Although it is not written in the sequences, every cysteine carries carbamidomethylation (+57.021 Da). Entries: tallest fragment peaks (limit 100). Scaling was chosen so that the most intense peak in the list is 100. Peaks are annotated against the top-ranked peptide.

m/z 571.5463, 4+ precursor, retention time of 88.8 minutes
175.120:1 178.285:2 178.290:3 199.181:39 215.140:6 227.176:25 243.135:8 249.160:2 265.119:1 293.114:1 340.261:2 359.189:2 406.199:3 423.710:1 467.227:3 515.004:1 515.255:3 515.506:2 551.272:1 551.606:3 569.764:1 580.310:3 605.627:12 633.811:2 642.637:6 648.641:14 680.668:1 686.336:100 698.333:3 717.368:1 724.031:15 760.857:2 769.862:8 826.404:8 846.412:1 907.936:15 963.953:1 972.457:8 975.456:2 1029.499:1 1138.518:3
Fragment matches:
175.12 → y1
467.23 → y3
580.31 → y4
717.37 → y5
359.19 → y5²⁺
846.41 → y6
423.71 → y6²⁺
975.46 → y7
1138.52 → y8
569.76 → y8²⁺
633.81 → y9²⁺
698.33 → y10²⁺
769.86 → y11²⁺
826.40 → y12²⁺
551.27 → y12³⁺
907.94 → y13²⁺
605.63 → y13³⁺
972.46 → y14²⁺
648.64 → y14³⁺
686.34 → y15³⁺
515.00 → y15⁴⁺
724.03 → y16³⁺
227.18 → b2
340.26 → b3
760.86 → y11-H2O²⁺
963.95 → y14-NH3²⁺
199.18 → a2
215.14 → LE-CO internal
243.14 → LE internal
265.12 → EY-CO internal
293.11 → EY internal
406.20 → LEY internal
515.26 → y15⁴⁺ 13C
515.51 → y15⁴⁺ 13C2
551.61 → y12³⁺ 13C
Candidate: LLLEYLE[+14.0157]EKYEEHLYER
Estimated confidence: likely, 80%
Close rivals: LLLEYLEE[+14.0157]KYEEHLYER (unlikely, 5%)
Positional isomers that this scan does not fully resolve.
Protein: Glutathione S-transferase class-mu 26 kDa isozyme (P08515); Position in protein: 19-35; Precursor neutral mass: 2282.156 Da

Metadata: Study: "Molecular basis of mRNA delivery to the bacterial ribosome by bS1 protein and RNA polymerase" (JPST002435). Sample organism: Escherichia coli. The sample: fraction: peptide SEC fraction 9. The peptides result from digestion with trypsin. Instrument = Orbitrap Fusion Lumos; fragmentation = HCD.